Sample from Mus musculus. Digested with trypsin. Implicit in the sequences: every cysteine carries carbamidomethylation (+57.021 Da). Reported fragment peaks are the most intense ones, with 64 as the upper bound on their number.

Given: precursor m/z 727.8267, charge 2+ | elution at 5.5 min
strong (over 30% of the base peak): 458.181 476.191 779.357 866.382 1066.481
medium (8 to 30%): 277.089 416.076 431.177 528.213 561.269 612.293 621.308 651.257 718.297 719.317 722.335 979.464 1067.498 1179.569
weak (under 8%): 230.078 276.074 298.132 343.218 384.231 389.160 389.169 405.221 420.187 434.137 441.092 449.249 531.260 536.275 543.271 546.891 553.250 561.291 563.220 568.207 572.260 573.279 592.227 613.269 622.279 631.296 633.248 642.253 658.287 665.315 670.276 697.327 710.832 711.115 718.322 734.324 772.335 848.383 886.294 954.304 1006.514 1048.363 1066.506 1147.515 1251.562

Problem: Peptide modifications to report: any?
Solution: No.

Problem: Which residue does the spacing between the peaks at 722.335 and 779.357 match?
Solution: The match is glycine (G): gap 57.022, residue mass 57.021.

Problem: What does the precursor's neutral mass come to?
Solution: Evaluating 2 × (m/z − 1.00728) gives 1453.639 Da.

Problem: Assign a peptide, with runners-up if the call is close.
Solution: CDLSLSGGESSSQK, secure, 99%

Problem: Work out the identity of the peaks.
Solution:
| m/z | ion |
|---|---|
| 536.28 | y5 |
| 658.29 | b6-H2O |
| 665.32 | y6 |
| 719.32 | p-NH3(2+) |
| 722.34 | y7 |
| 772.34 | b8-H2O |
| 779.36 | y8 |
| 848.38 | y9-H2O |
| 866.38 | y9 |
| 979.46 | y10 |
| 1066.51 | y11 |
| 1179.57 | y12 |